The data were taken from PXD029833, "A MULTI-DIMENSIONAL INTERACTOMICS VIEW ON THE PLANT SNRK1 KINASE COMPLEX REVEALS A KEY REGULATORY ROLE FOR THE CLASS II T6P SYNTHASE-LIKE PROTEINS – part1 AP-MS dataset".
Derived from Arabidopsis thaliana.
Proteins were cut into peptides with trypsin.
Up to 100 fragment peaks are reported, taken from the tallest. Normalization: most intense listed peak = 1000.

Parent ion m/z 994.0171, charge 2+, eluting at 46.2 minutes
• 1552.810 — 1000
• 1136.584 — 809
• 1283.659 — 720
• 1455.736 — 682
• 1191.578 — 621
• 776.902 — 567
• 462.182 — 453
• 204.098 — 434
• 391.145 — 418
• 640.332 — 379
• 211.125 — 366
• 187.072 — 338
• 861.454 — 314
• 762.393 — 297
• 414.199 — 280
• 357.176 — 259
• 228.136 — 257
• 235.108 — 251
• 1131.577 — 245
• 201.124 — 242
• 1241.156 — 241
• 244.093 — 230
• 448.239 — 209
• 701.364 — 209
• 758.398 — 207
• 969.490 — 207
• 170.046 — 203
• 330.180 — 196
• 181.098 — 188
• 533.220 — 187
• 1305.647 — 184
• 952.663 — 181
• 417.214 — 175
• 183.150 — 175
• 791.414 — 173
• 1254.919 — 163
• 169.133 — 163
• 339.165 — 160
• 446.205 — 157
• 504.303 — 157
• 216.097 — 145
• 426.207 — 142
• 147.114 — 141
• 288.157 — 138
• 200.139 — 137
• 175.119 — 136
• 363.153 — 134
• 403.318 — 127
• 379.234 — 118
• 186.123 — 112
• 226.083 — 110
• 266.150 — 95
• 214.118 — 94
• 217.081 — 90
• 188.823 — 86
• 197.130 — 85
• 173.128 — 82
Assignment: FSISPTAFFQVNTVTAEK
Estimated probability: 99%
Theoretical neutral mass: 1986.0098 Da
Mass error: +4.9 ppm
Fragment matches: y14 at 1552.810, y10 at 1136.584, y11 at 1283.659, y13 at 1455.736, y14++ at 776.902, y8 at 861.454, y7 at 762.393, int. SPTA at 357.176, b2 at 235.108, y4 at 448.239, b3-H2O at 330.180, b4-H2O at 417.214, y1 at 147.114